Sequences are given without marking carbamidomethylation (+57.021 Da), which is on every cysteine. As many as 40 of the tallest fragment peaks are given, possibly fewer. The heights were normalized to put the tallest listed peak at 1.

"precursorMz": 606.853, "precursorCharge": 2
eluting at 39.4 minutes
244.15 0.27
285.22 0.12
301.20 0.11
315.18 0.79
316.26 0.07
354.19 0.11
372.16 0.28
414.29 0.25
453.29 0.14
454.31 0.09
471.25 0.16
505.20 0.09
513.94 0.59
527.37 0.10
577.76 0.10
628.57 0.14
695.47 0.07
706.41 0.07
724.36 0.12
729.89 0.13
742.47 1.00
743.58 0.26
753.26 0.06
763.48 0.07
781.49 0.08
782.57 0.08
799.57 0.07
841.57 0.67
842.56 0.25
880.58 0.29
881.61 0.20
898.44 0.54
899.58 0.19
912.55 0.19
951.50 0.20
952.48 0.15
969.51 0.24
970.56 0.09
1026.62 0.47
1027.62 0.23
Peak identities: 244.15 = y2, 315.18 = y3, 414.29 = y4, 527.37 = y5, 742.47 = y7, 841.57 = y8, 912.55 = y9, 1026.62 = y10, 513.94 = y10 2+, 301.20 = b3, 372.16 = b4, 471.25 = b5, 799.57 = b8, 898.44 = b9, 969.51 = b10, 354.19 = b4-H2O, 453.29 = b5-H2O, 781.49 = b8-H2O, 880.58 = b9-H2O, 951.50 = b10-H2O, 743.58 = y7 iso1, 842.56 = y8 iso1, 881.61 = b9-H2O iso1, 899.58 = b9 iso1, 970.56 = b10 iso1, 1027.62 = y10 iso1
ID: SVNAVNTLVAPK
Match confidence: 99%
Formula: C53H93N15O17
Calculated mass: 1211.6874 Da
Explained intensity: 85%
Backbone bonds with an ion: 8 of 11
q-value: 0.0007

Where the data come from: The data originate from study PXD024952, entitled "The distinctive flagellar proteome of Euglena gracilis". Taxon: Euglena gracilis. Proteomic study of the flagella and pellicle of the photosynthetic protist Euglena gracilis. Isolated flagellar and pellicle fractions were each compared with whole cell lysate, three replicates each, to find proteins enriched in each fraction. Conditions of this sample: strain: Z1; medium: Hutner's medium; material: flagellar fraction. The protease used was trypsin. Fragmentation was carried out by CID, with LTQ Orbitrap Velos as the instrument. The fragment scans are low resolution (about ±0.5 m/z).